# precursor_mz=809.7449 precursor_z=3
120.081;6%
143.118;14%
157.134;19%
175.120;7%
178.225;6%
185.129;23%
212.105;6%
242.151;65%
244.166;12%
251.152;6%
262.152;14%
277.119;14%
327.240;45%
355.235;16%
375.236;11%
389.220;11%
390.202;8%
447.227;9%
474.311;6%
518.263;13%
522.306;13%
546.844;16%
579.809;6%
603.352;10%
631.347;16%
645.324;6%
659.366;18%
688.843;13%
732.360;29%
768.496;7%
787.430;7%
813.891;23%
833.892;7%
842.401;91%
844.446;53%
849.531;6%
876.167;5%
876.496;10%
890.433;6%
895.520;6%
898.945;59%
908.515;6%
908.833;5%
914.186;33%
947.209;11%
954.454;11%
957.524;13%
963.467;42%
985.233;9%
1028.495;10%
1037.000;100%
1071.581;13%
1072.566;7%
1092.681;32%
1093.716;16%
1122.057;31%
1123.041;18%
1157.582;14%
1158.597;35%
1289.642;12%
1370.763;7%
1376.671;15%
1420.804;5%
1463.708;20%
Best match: IAGIFELGYSSMSNIGQHFISR (prob. 0.99)
Mods: none; Elemental formula: C109H167N29O32S; Calculated mass: 2426.2053 Da; Bonds covered: 21 of 21; Residues the ladder does not order: none
Fragment annotation: 175.120 (y1); 262.152 (y2); 375.236 (y3); 522.306 (y4); 659.366 (y5); 787.430 (y6); 844.446 (y7); 957.524 (y8); 1071.581 (y9); 1158.597 (y10); 579.809 (y10++); 1289.642 (y11); 645.324 (y11++); 1376.671 (y12); 688.843 (y12++); 1463.708 (y13); 732.360 (y13++); 813.891 (y14++); 842.401 (y15++); 898.945 (y16++); 963.467 (y17++); 1037.000 (y18++); 1122.057 (y20++); 1157.582 (y21++); 185.129 (b2); 242.151 (b3); 355.235 (b4); 631.347 (b6); 833.892 (y15-NH3++); 890.433 (y16-NH3++); 954.454 (y17-H2O++); 1028.495 (y18-NH3++); 157.134 (a2); 327.240 (a4); 603.352 (a6); 277.119 (int(FE)); 389.220 (int(AGIF)); 390.202 (int(IFE)); 447.227 (int(GIFE)); 120.081 (F immonium)

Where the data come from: Proteolysis: trypsin. Mass spectrometer Orbitrap Fusion Lumos, fragmentation HCD.